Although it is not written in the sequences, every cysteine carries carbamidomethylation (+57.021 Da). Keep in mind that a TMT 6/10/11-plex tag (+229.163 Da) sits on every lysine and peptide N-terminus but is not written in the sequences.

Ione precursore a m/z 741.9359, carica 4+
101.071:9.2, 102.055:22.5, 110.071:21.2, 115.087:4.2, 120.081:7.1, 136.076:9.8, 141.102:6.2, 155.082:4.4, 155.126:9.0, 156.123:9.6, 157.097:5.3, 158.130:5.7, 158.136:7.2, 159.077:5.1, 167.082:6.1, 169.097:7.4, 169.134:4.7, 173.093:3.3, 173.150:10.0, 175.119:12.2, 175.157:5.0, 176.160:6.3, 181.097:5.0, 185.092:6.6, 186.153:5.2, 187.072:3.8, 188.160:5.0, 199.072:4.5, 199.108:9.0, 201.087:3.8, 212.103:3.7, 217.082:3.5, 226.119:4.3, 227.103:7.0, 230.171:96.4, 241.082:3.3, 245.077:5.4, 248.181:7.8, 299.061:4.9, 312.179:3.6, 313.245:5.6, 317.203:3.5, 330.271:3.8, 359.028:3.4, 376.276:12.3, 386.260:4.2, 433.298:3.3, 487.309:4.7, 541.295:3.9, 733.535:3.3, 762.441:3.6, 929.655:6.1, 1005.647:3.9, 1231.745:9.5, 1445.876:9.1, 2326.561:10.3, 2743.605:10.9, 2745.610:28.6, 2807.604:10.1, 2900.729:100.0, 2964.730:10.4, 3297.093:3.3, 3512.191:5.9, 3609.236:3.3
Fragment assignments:
y1 +K	376.28
y2 +G	433.30
y5 +KSQ	1005.65
y7 +PE	1231.75
b1 +S	317.20
precursor	2964.73
Q immonium	101.07
E immonium	102.06
tag ion	230.17
Proposed sequence: SAAETVTKGGIM[Oxidation]LPEKSQGK
Reliability: 0.90
Elemental formula: C118[13C]16H230N28[15N]4O39S
Error: +0.3 ppm
Source protein: 10 kDa heat shock protein, mitochondrial (HSPE1, P61604)
Neutral mass: 2963.714 Da

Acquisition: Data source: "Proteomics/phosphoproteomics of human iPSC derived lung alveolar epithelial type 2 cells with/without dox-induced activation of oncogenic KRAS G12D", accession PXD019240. The sample was prepared from Homo sapiens. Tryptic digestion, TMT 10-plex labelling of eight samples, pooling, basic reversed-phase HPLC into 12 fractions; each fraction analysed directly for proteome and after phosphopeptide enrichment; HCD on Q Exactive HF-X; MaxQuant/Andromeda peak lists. The sample: strain: iPSC line with NKX2-1 GFP and SFTPC tdTomato reporters; material: iPSC-derived alveolar epithelial type 2 cells; genotype: doxycycline-inducible KRAS G12D in AAVS1; extract: phosphopeptide enrichment; tmt mix: doxycycline vs vehicle. Enzyme: trypsin. Run on Q Exactive HF-X. Charge deconvolution was applied to those fragments whose charge was readable.